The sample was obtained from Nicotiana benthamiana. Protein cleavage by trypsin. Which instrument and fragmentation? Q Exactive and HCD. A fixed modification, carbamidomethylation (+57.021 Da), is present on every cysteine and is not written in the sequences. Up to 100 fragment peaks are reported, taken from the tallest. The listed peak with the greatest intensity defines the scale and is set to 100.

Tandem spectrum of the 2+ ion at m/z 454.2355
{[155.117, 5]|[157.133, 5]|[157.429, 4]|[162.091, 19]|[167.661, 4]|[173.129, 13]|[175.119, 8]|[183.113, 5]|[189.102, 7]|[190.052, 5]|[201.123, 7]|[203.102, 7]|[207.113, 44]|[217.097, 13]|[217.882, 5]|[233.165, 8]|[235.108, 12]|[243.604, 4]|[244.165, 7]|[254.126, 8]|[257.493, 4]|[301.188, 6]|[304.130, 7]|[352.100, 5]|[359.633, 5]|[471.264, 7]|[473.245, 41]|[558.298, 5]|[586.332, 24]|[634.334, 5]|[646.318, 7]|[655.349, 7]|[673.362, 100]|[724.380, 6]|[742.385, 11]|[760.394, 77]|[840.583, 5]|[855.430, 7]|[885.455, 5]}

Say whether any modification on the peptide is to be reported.
No.

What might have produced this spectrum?
FSSLNRPS
Chance of being right: 99%
Other contenders: -

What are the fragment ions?
173.13 internal SL-CO, 183.11 internal SL-H2O, 201.12 internal SL, 203.10 y2, 207.11 a2, 217.10 b2-H2O, 235.11 b2, 304.13 b3-H2O, 471.26 internal SLNR, 473.25 y4, 586.33 y5, 655.35 y6-H2O, 673.36 y6, 742.39 y7-H2O, 760.39 y7